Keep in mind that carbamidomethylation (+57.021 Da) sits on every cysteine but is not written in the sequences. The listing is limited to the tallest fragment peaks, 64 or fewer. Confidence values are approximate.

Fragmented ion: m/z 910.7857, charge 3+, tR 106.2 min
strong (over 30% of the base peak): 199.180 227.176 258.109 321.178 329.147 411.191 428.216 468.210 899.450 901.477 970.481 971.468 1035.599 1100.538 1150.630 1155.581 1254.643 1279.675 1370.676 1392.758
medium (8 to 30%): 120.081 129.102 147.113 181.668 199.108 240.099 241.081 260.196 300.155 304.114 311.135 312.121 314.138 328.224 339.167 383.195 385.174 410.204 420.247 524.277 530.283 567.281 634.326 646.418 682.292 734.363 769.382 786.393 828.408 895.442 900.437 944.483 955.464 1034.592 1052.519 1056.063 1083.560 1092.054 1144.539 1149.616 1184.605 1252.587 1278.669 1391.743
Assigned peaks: y1+ +K = 147.113, y6+ = 634.326, y8+ +GH = 828.408, y9+ +A = 899.450, y10+ +A = 970.481, y11+ +L = 1083.560, y12+ +T = 1184.605, y14+ +DA = 1370.676, y22++ = 1100.538, b2+ +LI = 227.176, b3+ +T = 328.224, b5+ +SD = 530.283, y1-H2O+ = 129.102, a2+ = 199.180, DAA internal = 258.109, LDA internal = 300.155, TSD internal = 304.114, DPT internal = 314.138, PTDA internal = 385.174, Imm-F = 120.081
Call: LITSDPTDAANFLDATLAAGHEGVMAK via the M+1 peak (confidence 0.80) or LITSDPTDAAN[Deamidated]FLDATLAAGHEGVMAK (confidence 0.05)
Source protein: DNA ligase B (ligB, P9WNV5)
Organism: Mycobacterium tuberculosis

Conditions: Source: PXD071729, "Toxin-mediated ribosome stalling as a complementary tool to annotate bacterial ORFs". Sample from Mycobacterium tuberculosis H37Rv. The digest was prepared with trypsin. Acquisition instrument: Orbitrap Eclipse.